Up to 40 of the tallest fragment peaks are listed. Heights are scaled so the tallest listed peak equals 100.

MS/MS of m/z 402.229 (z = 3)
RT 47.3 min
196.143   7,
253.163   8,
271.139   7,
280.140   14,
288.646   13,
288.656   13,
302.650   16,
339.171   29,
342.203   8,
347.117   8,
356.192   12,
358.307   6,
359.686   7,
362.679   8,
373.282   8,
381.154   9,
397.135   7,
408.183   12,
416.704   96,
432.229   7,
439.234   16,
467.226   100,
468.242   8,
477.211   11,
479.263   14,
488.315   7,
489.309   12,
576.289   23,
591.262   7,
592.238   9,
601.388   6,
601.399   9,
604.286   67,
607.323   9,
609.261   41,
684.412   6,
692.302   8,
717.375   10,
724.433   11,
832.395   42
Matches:
- QLD(-18.01)QHLDLLK (likely)
Matched peaks: 373.282 (y3+); 488.315 (y4+); 601.388 (y5+); 339.171 (b3+); 467.226 (b4+); 604.286 (b5+); 302.650 (b5++); 717.375 (b6+); 832.395 (b7+); 416.704 (b7++); 408.183 (b7-NH3++); 439.234 (a4+); 576.289 (a5+); 342.203 (int LDL); 479.263 (int HLDL)

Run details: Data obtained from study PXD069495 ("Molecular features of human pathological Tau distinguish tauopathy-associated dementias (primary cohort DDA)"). Origin (species): Homo sapiens. The digestion used trypsin. The spectra were recorded on timsTOF Pro.